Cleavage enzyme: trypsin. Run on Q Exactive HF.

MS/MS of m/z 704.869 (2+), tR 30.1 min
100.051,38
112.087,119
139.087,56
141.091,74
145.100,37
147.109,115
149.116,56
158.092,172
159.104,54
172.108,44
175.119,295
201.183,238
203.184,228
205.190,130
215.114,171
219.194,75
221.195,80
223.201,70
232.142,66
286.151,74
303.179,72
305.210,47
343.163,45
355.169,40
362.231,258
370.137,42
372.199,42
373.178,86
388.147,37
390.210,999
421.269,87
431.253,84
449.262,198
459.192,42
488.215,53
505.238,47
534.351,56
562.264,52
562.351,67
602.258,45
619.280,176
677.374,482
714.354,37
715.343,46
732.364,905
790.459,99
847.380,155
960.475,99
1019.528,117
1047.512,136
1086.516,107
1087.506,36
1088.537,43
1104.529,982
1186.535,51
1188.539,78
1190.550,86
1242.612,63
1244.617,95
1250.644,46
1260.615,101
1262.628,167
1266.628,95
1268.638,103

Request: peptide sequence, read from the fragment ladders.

With m/z 704.869 and charge 2+, the precursor has a neutral mass of 1407.723 Da.

y-ion series, C-terminus onward, starting at 19.018 (water plus a proton):
y1 175.119: +156.101 = R
y2 232.142: +57.023 = G
y3 303.179: +71.037 = A
y4 390.210: +87.031 = S
y5 505.238: +115.028 = D
y6 562.264: +57.026 = G
y7 619.280: +57.016 = G
y8 732.364: +113.084 = L/I
y9 847.380: +115.016 = D
y10 960.475: +113.095 = L/I
y11 1047.512: +87.037 = S
MH+ - last y ion: 361.22 = G with the terminal +304.21

Beginning at a proton (1.007), read the b ions from the N-terminus:
b1 362.231: +361.224 = G with the terminal +304.21
b2 449.262: +87.031 = S
b3 562.351: +113.089 = L/I
b4 677.374: +115.023 = D
b5 790.459: +113.085 = L/I
b ion 1019.528: +229.069 = a gap consistent with D + N

It matches (itraq8)-GSLDLGGDSAGR, which is 1407.726 Da by calculation. These steps cannot tell L from I.

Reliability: very high
Peak annotations:
y4	390.210
y8	732.364
b4	677.374
y1	175.119
b1	362.231
b2	449.262
y7	619.280
y1-17	158.092
y2-17	215.114
y9	847.380
y11	1047.512
imm. R-17	112.087
b8	1019.528
y10	960.475
b5	790.459
a2	421.269
y4-17	373.178
b2-18	431.253
y3-17	286.151
y3	303.179
b3	562.351
y2	232.142
a3	534.351
y5-17	488.215
y6	562.264
y5	505.238
y8-17	715.343
int DLGG	343.163
y7-17	602.258
b9-18	1088.537
y4-18	372.199
y8-18	714.354